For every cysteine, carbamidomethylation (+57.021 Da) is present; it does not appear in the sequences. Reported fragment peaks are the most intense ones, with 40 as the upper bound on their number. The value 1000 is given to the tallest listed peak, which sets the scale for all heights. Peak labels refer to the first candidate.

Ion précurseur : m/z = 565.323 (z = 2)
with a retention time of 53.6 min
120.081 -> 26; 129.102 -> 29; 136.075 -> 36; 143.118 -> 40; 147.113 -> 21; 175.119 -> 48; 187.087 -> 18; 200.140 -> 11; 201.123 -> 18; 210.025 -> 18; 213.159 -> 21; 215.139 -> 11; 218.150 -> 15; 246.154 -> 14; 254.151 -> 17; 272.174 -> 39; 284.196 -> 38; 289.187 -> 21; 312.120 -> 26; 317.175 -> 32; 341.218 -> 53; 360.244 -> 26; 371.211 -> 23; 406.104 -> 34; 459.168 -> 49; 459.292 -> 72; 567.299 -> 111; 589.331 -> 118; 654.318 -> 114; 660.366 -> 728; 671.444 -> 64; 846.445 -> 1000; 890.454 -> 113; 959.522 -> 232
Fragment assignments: 175.119 y1 | 246.154 y2 | 589.331 y5 | 660.366 y6 | 846.445 y7 | 959.522 y8 | 284.196 b3 | 143.118 a2 | 213.159 int(VL)
Ranking:
1) AVLWATELAR	0.99
Elemental formula: C52H84N14O14
Calculated monoisotopic mass: 1128.6291 Da
Species: Chlamydomonas reinhardtii
Precursor neutral mass: 1128.631 Da

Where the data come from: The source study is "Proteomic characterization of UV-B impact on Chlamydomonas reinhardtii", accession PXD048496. The origin of the sample is Chlamydomonas reinhardtii. Cells disrupted with glass beads; membrane-enriched pellet solubilized in SDS/Laemmli, stacked in NuPAGE gel, in-gel trypsin digestion; nanoLC-MS/MS on a C18 column with 120-min gradient, Q Exactive HF, label-free. Experimental condition: material: cells, membrane-enriched pellet; treatment: UV-B; time: 16 h; medium: High Salt Medium. The digest was prepared with trypsin. Tandem mass spectra were obtained on Q Exactive HF.